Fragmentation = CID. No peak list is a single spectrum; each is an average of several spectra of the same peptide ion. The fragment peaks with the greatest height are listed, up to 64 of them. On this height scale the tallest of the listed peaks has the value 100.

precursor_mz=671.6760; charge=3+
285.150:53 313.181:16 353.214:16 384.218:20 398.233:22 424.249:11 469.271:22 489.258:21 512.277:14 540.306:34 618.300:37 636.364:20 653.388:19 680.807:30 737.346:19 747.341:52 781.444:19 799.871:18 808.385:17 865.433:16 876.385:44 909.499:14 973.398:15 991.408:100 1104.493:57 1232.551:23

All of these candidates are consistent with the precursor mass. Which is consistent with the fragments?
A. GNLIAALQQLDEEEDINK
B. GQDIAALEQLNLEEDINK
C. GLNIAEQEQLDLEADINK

A (GNLIAALQQLDEEEDINK). Counting the matched b and y ions gives 17 for A, 3 for B and 5 for C.

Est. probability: 99%
What each peak is:
991.41 → y8
1104.49 → y9
285.15 → b3
747.34 → y6
876.39 → y7
618.30 → y5
540.31 → b6
680.81 → y11 2+
1232.55 → y10
398.23 → b4
469.27 → b5
489.26 → y4
636.36 → b7-NH3
384.22 → internal-AALQ
653.39 → b7
781.44 → b8
737.35 → y12 2+
799.87 → y14-NH3 2+
808.39 → y14 2+
313.18 → internal-ALQ
973.40 → y8-H2O
909.50 → b9